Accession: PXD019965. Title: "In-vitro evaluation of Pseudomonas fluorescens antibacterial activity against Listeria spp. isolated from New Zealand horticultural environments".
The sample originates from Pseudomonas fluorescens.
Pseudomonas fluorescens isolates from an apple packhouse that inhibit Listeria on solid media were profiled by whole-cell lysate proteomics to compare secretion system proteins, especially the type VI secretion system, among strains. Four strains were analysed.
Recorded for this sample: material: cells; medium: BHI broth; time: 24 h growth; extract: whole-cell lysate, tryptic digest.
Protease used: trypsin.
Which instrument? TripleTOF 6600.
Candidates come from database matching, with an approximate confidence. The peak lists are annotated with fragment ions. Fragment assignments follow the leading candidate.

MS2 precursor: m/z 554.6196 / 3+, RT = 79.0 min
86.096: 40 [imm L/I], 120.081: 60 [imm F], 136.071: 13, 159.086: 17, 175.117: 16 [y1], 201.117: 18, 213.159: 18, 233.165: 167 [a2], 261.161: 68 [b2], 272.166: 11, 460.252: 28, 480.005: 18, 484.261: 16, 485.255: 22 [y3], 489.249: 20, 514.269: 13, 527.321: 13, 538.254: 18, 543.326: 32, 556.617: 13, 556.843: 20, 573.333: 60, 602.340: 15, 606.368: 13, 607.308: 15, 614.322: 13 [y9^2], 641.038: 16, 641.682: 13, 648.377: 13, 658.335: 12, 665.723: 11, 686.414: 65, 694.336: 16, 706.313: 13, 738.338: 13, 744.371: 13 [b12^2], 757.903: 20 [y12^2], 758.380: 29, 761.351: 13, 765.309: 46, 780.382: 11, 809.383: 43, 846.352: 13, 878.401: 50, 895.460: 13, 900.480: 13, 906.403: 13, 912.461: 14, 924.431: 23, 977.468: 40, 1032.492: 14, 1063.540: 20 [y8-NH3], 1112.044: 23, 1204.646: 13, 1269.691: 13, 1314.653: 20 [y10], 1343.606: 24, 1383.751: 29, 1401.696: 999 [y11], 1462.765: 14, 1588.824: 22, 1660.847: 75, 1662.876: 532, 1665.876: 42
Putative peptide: FLSSFDRPNIFYR
Reliability: 95%
PTMs: none | Monoisotopic mass: 1660.8362 Da | Precursor mass error: +0.5 ppm | Explained intensity: 47% | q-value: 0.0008 | Measured neutral mass: 1660.837 Da | Stretches of unproven order: F5-I10, F11-Y12